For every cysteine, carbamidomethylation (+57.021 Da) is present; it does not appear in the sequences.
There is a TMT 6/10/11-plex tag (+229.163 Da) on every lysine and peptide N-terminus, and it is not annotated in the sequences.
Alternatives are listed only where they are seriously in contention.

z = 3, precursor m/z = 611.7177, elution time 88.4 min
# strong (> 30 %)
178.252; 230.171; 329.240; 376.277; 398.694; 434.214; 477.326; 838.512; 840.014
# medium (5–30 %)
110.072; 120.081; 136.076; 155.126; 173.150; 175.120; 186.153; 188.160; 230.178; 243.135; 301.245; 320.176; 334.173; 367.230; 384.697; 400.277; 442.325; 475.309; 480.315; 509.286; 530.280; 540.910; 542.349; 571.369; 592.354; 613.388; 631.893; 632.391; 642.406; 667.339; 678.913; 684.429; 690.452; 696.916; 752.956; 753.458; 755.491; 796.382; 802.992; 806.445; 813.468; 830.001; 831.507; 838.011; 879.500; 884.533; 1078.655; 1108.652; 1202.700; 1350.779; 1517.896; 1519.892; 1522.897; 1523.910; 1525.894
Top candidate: VLEAIEKDTK
Est. probability: 0.99
Could also be: n/a
Modified residues: only the fixed ones; Formula: C74[13C]12H148N15[15N]3O24; Mass error: +4.6 ppm; Explained intensity: 35%; From protein: NADH dehydrogenase (Ubiquinone) 24 kDa subunit (Dhaf_1396, B8G2D4); Neutral mass: 1832.131 Da
Labelled peaks:
m/z 230.171: cleaved tag
m/z 301.245: a_1
m/z 329.240: b_1
m/z 376.277: y_1
m/z 442.325: b_2
m/z 475.309: y_4(2+)
m/z 477.326: y_2
m/z 571.369: b_3
m/z 592.354: y_3
m/z 631.893: y_7(2+)
m/z 642.406: b_4
m/z 678.913: b_8(2+)
m/z 752.956: y_9(2+)
m/z 753.458: y_9(2+) 13C
m/z 755.491: b_5
m/z 884.533: b_6
m/z 1078.655: y_5

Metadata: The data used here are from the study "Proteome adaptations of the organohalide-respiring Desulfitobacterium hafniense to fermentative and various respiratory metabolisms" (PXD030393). The sample was prepared from Desulfitobacterium hafniense DCB-2. The sample: strain: DCB-2; material: cells; extract: OFF-Gel peptide fraction; fraction: 03. The peptides come from proteins digested with trypsin. Instrument and fragmentation method: Orbitrap Fusion Lumos, HCD.